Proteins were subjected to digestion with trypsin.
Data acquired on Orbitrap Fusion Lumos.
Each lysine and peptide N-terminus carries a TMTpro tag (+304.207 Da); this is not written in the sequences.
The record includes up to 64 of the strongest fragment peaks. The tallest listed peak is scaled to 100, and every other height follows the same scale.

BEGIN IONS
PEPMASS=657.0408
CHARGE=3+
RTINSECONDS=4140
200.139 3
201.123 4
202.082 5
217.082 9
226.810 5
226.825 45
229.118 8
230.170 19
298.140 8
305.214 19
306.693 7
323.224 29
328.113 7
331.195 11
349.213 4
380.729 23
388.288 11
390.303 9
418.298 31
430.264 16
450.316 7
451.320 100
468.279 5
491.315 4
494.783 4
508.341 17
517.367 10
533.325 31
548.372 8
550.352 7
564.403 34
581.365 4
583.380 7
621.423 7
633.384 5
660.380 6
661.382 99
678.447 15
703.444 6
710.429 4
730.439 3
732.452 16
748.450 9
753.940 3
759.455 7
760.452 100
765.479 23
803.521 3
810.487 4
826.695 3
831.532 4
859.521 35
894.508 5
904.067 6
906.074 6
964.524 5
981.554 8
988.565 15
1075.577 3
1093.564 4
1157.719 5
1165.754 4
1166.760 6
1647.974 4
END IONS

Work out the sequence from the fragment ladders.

Converting the precursor at m/z 657.0408 (3+) to neutral mass gives 1968.101 Da.

Stepping through the y ions from the C-terminus, beginning from water plus a proton (19.018):
y1 451.320: +432.302 = K(+304.21)
y2 564.403: +113.083 = L/I
y3 678.447: +114.044 = N
y4 765.479: +87.032 = S
y6 981.554: +216.075 = a gap (could be C + L/I, or D + T, or E + S, in either order)
Last y ion to MH+: 987.55 = a gap of unknown composition

b ladder as read from the N-terminus, with a proton (1.007) as the base:
b1 418.298: +417.291 = L/I with the terminal +304.21
b2 533.325: +115.027 = D
b3 661.382: +128.057 = Q
b4 760.452: +99.070 = V
b5 859.521: +99.069 = V
b6 988.565: +129.044 = E

Sequence with mass gaps: LDQVVE[216.075]SNLK. I and L are not distinguished.

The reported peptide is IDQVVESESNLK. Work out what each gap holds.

216.075 = SE (calculated 216.075)
Whole peptide: calculated 1968.102 Da, measured 1968.101.

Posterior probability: 99%
Assigned peaks: int VE-28 at 201.123, int SN at 202.082, int ES at 217.082, int VE at 229.118, intact tag at 305.214, a1 at 390.303, b1 at 418.298, y1 at 451.320, b2 at 533.325, y2 at 564.403, a3 at 633.384, b3 at 661.382, y3 at 678.447, a4 at 732.452, y4-17 at 748.450, b4 at 760.452, y4 at 765.479, b5 at 859.521, y6-17 at 964.524, y6 at 981.554, b6 at 988.565, y7-17 at 1093.564